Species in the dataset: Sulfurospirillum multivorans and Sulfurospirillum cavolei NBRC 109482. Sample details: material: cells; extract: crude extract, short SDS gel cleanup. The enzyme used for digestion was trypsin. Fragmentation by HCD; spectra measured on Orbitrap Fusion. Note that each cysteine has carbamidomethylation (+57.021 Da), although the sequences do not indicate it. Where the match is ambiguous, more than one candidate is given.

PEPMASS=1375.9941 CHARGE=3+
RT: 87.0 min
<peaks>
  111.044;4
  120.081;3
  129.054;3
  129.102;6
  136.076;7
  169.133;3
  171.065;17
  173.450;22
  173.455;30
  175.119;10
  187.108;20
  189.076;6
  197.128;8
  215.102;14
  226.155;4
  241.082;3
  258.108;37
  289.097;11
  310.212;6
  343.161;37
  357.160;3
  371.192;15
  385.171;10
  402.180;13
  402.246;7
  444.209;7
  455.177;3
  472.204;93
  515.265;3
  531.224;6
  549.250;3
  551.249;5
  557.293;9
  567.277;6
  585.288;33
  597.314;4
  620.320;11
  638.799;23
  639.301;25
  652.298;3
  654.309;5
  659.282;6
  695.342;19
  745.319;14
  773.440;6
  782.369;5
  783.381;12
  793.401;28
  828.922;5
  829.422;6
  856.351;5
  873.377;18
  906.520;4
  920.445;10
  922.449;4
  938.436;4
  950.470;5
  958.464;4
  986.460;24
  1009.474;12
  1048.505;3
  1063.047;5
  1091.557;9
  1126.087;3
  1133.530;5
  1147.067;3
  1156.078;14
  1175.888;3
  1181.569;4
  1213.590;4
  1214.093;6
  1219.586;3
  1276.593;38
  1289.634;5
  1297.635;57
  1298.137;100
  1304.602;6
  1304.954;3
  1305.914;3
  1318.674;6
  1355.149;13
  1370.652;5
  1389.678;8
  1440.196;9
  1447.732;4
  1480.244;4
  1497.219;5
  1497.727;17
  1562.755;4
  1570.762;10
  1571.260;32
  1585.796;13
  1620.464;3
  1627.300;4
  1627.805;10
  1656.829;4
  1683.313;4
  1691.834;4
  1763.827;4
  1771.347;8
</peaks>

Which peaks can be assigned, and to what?
1298.137 y24^2 isotope, 472.204 b4, 1297.635 y24^2, 1276.593 y11, 343.161 b3, 258.108 int. QE, 585.288 b5, 1571.260 y29^2 isotope, 793.401 y14^2, 639.301 y11^2 isotope, 986.460 b8, 638.799 y11^2, 187.108 a2, 695.342 y12^2, 873.377 b7, 1497.727 y28^2 isotope, 371.192 int. QEI, 215.102 b2, 1156.078 y21^2, 745.319 b6, 402.180 int. ICQ, 1585.796 y14, 1355.149 y25^2, 783.381 y7, 289.097 int. CQ, 620.320 y6, 1570.762 y29^2, 1627.805 y30^2 isotope, 920.445 y8, 175.119 y1, 1091.557 y20^2, 557.293 a5, 1440.196 y27^2, 1771.347 y32^2, 197.128 int. PV, 1389.678 y12, 402.246 y4, 136.076 Imm-Y, 444.209 a4, 531.224 int. QEIC, 1214.093 y22^2 isotope, 567.277 b5-H2O, 310.212 int. PVL, 1304.602 b11, 829.422 y15^2 isotope, 1497.219 y28^2, 1133.530 b9, 950.470 y17^2, 856.351 b7-NH3, 828.922 y15^2, 1063.047 y19^2, 1656.829 y15, 226.155 int. PK, 1627.300 y30^2, 1213.590 y22^2, 958.464 a8, 455.177 b4-NH3, 120.081 Imm-F, 549.250 int. CQIF, 1048.505 y9, 357.160 int. PMQ, 1147.067 y21-H2O^2, 515.265 int. ICQI, 169.133 int. PV-CO

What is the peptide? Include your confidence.
DVQEICQIFNGIDPADEGPKGWAPVLPMQHYSMGGIR
How sure: almost certain

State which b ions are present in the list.
b2, b3, b4, b5, b6, b7, b8, b9 and b11.

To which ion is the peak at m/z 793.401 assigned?
Identity of m/z 793.401: y14^2 - the last 14 residues (PVLPMQHYSMGGIR), charge 2+.

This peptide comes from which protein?
Fumarate reductase flavoprotein subunit (frdA, A0AA86AJI6, Sulfurospirillum multivorans), residues 344 to 380.